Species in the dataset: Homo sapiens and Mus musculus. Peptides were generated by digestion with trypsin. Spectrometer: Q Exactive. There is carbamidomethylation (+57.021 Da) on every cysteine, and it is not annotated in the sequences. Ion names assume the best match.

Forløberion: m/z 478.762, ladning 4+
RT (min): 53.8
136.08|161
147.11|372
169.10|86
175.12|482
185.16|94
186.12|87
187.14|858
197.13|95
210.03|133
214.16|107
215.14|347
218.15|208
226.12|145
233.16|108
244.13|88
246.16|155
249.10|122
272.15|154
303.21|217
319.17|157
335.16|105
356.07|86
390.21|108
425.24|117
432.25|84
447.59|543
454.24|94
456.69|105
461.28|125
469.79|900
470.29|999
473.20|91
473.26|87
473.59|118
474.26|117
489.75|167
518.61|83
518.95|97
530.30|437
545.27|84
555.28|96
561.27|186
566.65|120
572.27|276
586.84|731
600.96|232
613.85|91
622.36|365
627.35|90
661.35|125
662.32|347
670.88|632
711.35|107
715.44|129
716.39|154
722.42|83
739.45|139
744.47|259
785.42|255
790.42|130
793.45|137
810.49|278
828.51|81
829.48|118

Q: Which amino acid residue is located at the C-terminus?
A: The residue is arginine (R).

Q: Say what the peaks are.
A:
- 175.12: y1
- 272.15: y4-NH3++
- 303.21: y2
- 335.16: b7++
- 425.24: y15++++
- 432.25: y3
- 447.59: y11+++
- 474.26: p-H2O++++
- 530.30: y8++
- 566.65: y15+++
- 572.27: b6
- 586.84: y9++
- 613.85: y10-NH3++
- 622.36: y10++
- 661.35: y5
- 670.88: y11++
- 785.42: y14++

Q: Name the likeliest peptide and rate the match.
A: {"VDKGGDPALIRETQEKR": "99%"}